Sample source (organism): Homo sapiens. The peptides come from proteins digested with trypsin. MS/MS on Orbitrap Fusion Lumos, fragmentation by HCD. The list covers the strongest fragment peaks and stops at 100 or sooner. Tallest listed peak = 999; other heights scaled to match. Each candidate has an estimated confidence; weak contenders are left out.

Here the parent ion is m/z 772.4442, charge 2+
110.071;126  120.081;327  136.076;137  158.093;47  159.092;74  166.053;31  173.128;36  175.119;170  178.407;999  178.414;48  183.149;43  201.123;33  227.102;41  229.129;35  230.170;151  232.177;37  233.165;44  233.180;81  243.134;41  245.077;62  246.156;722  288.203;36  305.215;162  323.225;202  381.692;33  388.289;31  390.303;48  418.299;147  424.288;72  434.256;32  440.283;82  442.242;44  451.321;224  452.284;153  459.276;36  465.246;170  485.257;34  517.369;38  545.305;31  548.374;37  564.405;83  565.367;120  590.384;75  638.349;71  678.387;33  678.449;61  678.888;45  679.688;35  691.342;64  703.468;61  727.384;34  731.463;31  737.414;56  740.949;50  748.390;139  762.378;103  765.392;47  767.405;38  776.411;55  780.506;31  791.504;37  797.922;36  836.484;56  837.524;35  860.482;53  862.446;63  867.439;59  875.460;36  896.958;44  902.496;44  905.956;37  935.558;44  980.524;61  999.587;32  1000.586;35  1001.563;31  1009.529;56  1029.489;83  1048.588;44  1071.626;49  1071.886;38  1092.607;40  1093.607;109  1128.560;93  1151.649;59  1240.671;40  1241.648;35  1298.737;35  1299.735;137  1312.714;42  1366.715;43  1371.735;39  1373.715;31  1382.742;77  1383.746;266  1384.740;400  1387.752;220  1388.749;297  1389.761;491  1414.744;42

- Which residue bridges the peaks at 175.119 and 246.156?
  Difference 71.037, in line with alanine (A) (residue mass 71.037).

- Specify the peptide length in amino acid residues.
  It contains 11 residues.

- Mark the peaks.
  * 120.081 = imm F
* 136.076 = imm Y
* 158.093 = y1-NH3
* 175.119 = y1
* 229.129 = y2-NH3
* 246.156 = y2
* 305.215 = intact tag
* 424.288 = a1
* 452.284 = b1
* 545.305 = y5
* 565.367 = b2
* 678.449 = b3
* 691.342 = y6-NH3
* 765.392 = y7
* 999.587 = b6
* 1000.586 = b6 13C
* 1092.607 = y10
* 1298.737 = b9

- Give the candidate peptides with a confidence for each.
  1) [+304.2071]-FLLTGYALDAR - 99%